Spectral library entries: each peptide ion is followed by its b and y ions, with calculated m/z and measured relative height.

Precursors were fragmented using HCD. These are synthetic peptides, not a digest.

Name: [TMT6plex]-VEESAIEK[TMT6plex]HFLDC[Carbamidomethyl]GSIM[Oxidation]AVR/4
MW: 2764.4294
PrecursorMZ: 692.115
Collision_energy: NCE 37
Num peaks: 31
175.119 16 y1
274.187 2 y2
329.239 4 b1
345.224 6 y3
458.281 6 b2
492.260 5 y4
494.617 43 b9^3
543.640 25 b10^3
581.334 11 b11^3
587.324 10 b3
593.646 2 y13^3
605.344 4 y5
619.677 30 b12^3
672.892 100 b8^2
673.020 7 b13^3
674.356 17 b4
698.034 1 y16^3
721.038 6 b15^3
741.422 33 b9^2
745.393 35 b5
749.397 11 y7
807.745 2 b17^3
814.956 5 b10^2
858.477 11 b6
871.498 4 b11^2
909.428 9 y8
929.012 5 b12^2
987.520 7 b7
1024.455 10 y9
1137.539 7 y10
1284.608 2 y11

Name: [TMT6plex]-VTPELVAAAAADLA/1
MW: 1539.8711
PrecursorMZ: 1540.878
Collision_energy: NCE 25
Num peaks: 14
329.239 9 b1
430.286 21 b2
656.382 15 b4
769.466 25 b5
868.534 62 b6
939.571 57 b7
1010.608 65 b8
1081.646 71 b9
1111.599 12 y12
1152.683 70 b10
1212.647 5 y13
1223.720 53 b11
1338.747 84 b12
1451.831 100 b13

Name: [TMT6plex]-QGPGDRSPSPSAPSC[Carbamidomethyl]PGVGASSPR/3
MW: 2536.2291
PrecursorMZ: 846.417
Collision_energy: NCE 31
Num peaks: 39
175.119 5 y1
272.172 10 y2
358.229 42 b1
414.222 9 y9^2
415.250 14 b2
420.730 26 b6^2
464.246 26 b7^2
494.237 9 y10^2
556.288 23 b9^2
574.294 27 y6
586.280 44 y12^2
621.798 10 y13^2
648.331 31 b11^2
683.849 97 b12^2
684.351 100 b5
713.841 22 y15^2
730.384 12 y8
732.376 13 b13^2
775.892 18 b14^2
827.437 79 y9
849.399 6 y18^2
855.907 77 b15^2
927.450 100 y19^2
932.944 15 b17^2
982.478 26 b18^2
987.468 13 y10
1010.989 10 b19^2
1046.508 15 b20^2
1062.000 27 y22^2
1074.500 15 y11
1090.024 12 b21^2
1090.511 96 y23^2
1133.540 23 b22^2
1171.552 95 y12
1182.066 9 b23^2
1242.590 17 y13
1366.691 28 b12
1426.674 14 y15
1610.759 12 y17

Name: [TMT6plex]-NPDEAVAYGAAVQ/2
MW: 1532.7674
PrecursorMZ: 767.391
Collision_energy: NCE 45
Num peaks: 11
147.076 41 y1
246.145 8 y2
344.213 39 b1
441.266 3 b2
556.293 29 b3
685.335 55 b4
756.373 100 b5
855.441 34 b6
926.478 32 b7
1089.541 2 b8
1146.563 2 b9

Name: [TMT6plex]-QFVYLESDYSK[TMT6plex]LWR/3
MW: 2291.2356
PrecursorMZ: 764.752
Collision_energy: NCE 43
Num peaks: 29
120.081 23 immonium F
175.119 62 y1
358.229 100 b1
361.198 14 y2
416.274 1 y4^2
459.790 3 y5^2
474.282 8 y3
505.297 80 b2
541.321 36 y6^2
598.835 1 y7^2
604.366 68 b3
642.351 6 y8^2
706.872 1 y9^2
763.414 3 y10^2
767.429 38 b4
831.540 2 y4
844.946 3 y11^2
880.513 9 b5
909.988 1 b11^2
918.572 3 y5
968.014 2 y13^2
1009.556 4 b6
1059.569 1 b13^2
1081.636 12 y6
1196.662 2 y7
1211.615 4 b8
1283.695 5 y8
1412.737 4 y9
1525.821 1 y10

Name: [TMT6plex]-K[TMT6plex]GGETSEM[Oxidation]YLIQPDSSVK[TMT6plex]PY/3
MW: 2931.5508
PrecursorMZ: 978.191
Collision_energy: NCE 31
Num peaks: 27
279.134 16 y2
415.760 3 b4^2
466.284 2 b5^2
509.800 2 b6^2
561.306 9 y8^2
574.322 17 b7^2
587.428 3 b1
625.335 2 y9^2
636.392 18 y3
647.839 49 b8^2
729.371 89 b9^2
735.460 5 y4
785.913 100 b10^2
822.492 5 y5
830.514 2 b4
842.455 44 b11^2
906.484 26 b12^2
909.524 10 y6
931.561 1 b5
1018.593 1 b6
1024.551 3 y7
1121.604 48 y8
1147.636 2 b7
1249.663 9 y9
1294.671 1 b8
1362.747 4 y10
1457.735 1 b9

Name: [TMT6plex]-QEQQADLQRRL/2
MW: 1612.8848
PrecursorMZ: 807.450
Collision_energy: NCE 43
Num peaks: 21
132.102 1 y1
288.203 45 y2
343.227 3 y5^2
358.229 96 b1
444.304 7 y3
487.271 82 b2
564.318 3 y9^2
572.363 16 y4
615.330 55 b3
663.852 11 b9^2
685.447 54 y5
741.902 13 b10^2
743.389 45 b4
800.474 3 y6
814.426 21 b5
929.453 100 b6
999.569 2 y8
1042.537 15 b7
1127.628 5 y9
1170.595 12 b8
1256.671 3 y10

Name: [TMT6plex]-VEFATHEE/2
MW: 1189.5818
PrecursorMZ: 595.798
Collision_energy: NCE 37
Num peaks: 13
148.060 2 y1
277.103 2 y2
329.239 11 b1
414.162 25 y3
457.750 24 b6^2
458.281 23 b2
515.210 5 y4
522.272 19 b7^2
605.350 33 b3
676.387 62 b4
777.434 100 b5
862.358 1 y7
914.493 3 b6